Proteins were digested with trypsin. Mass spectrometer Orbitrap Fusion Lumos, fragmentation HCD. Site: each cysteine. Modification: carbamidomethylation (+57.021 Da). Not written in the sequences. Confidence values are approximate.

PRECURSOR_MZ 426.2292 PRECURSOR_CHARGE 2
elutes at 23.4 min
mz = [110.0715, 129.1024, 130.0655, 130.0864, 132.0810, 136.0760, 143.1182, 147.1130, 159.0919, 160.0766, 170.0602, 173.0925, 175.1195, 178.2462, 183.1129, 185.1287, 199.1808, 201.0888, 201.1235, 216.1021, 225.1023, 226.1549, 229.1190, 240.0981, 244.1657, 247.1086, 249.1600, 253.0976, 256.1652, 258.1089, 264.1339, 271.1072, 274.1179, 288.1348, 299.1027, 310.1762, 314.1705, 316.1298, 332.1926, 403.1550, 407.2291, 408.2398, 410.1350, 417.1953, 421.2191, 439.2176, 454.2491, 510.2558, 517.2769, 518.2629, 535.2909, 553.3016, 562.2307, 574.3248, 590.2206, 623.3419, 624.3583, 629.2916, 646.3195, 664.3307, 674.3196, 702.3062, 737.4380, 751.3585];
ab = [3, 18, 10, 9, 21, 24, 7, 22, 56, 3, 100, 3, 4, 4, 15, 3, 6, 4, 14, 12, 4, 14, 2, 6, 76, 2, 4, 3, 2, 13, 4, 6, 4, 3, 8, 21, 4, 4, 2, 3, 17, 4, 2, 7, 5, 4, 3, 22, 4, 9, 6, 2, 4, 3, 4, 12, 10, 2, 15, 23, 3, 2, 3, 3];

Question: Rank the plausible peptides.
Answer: EVIAEYK
Reliability: near certain

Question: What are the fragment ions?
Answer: y1-18 = 129.1024, y1-17 = 130.0864, Imm-Y = 136.0760, y1 = 147.1130, a2 = 201.1235, b2 = 229.1190, y2 = 310.1762, y3 = 439.2176, y4 = 510.2558, y5 = 623.3419

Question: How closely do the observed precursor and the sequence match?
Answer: The error is +0.2 ppm, given a calculated m/z of 426.2291.

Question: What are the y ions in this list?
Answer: y1, y2, y3, y4 and y5.